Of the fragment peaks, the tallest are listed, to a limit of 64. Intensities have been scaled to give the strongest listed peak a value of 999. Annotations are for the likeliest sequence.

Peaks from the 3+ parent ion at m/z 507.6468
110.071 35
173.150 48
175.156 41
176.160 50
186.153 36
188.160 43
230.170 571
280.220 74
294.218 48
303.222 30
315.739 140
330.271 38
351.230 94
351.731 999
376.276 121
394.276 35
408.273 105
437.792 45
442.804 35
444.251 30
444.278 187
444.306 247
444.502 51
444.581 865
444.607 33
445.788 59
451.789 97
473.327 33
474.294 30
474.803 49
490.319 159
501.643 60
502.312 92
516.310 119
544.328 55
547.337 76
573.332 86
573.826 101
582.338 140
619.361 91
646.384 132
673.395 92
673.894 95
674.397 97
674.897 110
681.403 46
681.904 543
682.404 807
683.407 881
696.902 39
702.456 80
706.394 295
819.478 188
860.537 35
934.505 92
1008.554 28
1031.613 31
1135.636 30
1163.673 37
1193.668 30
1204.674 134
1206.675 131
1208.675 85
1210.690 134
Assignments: y1 376.276, y2 490.319, y3 619.361, y4 706.394, y5 819.478, y6 934.505, b1 2+ 294.218, b2 702.456, b2 2+ 351.731, b3 2+ 408.273, b4 2+ 451.789, b5 1031.613, b5 2+ 516.310, b6 2+ 573.332, p-H2O 3+ 501.643, whole tag 230.170
Candidate: (tmt)-K(tmt)DISENK(tmt) (0.99)
Calculated mass: 1519.9178 Da | Error: +0.5 ppm | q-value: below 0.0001 | Observed mass: 1519.919 Da

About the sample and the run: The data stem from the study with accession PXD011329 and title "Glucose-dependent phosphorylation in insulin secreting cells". organism=Rattus norvegicus. Sample details: strain: INS-1E; material: cell lysate; medium: Krebs-Ringer bicarbonate HEPES buffer; multiplexed conditions: high glucose 16.7 mM and low glucose 2.5 mM at 5, 30 and 60 min. Digestion of the proteins employed trypsin. These spectra were measured on LTQ Orbitrap Elite.